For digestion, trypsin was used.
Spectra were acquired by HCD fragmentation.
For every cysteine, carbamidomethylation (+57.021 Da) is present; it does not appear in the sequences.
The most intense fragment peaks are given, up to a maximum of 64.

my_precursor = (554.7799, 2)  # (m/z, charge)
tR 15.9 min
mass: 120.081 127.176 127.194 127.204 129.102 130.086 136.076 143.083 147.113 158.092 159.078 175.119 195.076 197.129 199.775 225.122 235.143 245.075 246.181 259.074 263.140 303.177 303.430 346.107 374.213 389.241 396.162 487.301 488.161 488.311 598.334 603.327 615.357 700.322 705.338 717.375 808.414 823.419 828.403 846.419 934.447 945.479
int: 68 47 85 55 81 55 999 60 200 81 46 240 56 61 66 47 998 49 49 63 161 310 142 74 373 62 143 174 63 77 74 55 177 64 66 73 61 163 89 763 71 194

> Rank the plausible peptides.
YVENDEIVK
Assignment confidence: very high

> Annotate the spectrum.
129.102 y1-H2O; 130.086 y1-NH3; 136.076 Imm-Y; 147.113 y1; 235.143 a2; 245.075 int. DE; 246.181 y2; 263.140 b2; 488.161 int. ENDE; 488.311 y4; 603.327 y5; 717.375 y6; 828.403 y7-H2O; 846.419 y7; 945.479 y8

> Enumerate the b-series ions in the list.
b2.